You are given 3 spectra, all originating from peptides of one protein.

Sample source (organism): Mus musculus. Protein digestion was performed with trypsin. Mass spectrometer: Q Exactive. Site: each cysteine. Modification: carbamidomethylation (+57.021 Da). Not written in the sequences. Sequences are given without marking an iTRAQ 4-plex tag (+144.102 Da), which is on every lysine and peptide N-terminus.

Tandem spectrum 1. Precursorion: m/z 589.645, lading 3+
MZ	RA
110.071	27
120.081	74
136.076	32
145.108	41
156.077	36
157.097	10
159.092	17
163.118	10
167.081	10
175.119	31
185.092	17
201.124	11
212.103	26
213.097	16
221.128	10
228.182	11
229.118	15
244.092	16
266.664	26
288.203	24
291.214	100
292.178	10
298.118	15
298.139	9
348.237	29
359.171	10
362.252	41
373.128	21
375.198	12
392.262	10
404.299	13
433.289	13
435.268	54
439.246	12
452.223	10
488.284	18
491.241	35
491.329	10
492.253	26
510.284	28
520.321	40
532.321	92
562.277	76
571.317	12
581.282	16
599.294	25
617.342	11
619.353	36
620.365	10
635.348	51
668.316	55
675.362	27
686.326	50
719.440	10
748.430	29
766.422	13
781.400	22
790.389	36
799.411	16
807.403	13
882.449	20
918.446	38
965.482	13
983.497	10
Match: GYSFSLTTFSPSGK
Confidence in the match: very strong
Other candidates: none
Assigned peaks: 120.081 [Imm-F], 136.076 [Imm-Y], 145.108 [cleaved tag], 157.097 [internal-SP-CO], 167.081 [internal-SP-H2O], 185.092 [internal-SP], 201.124 [internal-SL], 266.664 [y4++], 291.214 [y1], 348.237 [y2], 375.198 [y6-NH3++], 435.268 [y3], 452.223 [b3], 532.321 [y4], 581.282 [b4-H2O], 599.294 [b4], 619.353 [y5], 668.316 [b5-H2O], 686.326 [b5], 766.422 [y6], 781.400 [b6-H2O], 799.411 [b6], 882.449 [b7-H2O], 983.497 [b8-H2O]

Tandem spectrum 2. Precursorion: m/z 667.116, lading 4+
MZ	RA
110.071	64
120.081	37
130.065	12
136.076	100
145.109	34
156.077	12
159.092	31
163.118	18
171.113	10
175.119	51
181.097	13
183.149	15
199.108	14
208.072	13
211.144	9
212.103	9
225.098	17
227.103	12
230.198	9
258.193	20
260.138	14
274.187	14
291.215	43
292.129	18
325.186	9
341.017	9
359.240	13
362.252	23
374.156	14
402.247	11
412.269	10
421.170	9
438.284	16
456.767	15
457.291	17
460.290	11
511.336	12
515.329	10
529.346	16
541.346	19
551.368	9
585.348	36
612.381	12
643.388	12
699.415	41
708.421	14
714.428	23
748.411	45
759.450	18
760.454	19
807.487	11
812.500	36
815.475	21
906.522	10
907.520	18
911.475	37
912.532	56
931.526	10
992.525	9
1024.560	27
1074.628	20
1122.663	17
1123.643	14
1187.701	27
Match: LAQQYYLVYQEPIPTAQLVQR
Confidence in the match: very strong
Other candidates: none
Assigned peaks: 136.076 [Imm-Y], 145.109 [cleaved tag], 175.119 [y1], 230.198 [a1], 258.193 [b1], 402.247 [y3], 421.170 [internal-YQE], 456.767 [y8++], 457.291 [b3], 515.329 [y4], 585.348 [b4], 643.388 [y5], 714.428 [y6], 748.411 [b5], 815.475 [y7], 911.475 [b6], 912.532 [y8], 1024.560 [b7], 1122.663 [y10]

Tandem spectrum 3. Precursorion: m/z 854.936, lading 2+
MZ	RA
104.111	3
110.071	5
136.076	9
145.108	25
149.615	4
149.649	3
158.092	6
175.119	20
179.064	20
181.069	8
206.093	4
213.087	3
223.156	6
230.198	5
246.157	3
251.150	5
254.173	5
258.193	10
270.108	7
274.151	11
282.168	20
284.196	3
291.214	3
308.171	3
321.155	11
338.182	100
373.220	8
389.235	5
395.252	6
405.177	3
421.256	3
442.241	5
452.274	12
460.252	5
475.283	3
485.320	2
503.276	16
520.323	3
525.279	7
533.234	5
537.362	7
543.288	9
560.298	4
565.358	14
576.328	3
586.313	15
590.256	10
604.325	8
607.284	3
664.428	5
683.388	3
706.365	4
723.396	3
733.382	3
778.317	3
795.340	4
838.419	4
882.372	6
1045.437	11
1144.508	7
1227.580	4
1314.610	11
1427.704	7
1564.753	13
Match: HIGLVYSGMGPDYR
Confidence in the match: very strong
Other candidates: none
Assigned peaks: 110.071 [Imm-H], 136.076 [Imm-Y], 145.108 [cleaved tag], 158.092 [y1-NH3], 175.119 [y1], 213.087 [internal-PD], 254.173 [a1], 270.108 [internal-GPD], 282.168 [b1], 284.196 [internal-IGL], 321.155 [y2-NH3], 338.182 [y2], 395.252 [b2], 452.274 [b3], 533.234 [y4-NH3], 537.362 [a4], 565.358 [b4], 590.256 [y5-NH3], 607.284 [y5], 664.428 [b5], 778.317 [y7-NH3], 795.340 [y7], 882.372 [y8], 1045.437 [y9], 1144.508 [y10], 1314.610 [y12], 1427.704 [y13]

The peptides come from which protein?
Proteasome subunit alpha type-2 (Psma2, P49722).

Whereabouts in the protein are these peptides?
GYSFSLTTFSPSGK (5-18), HIGLVYSGMGPDYR (71-84), LAQQYYLVYQEPIPTAQLVQR (93-113).

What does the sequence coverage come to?
They cover 49 of 234 residues (21%).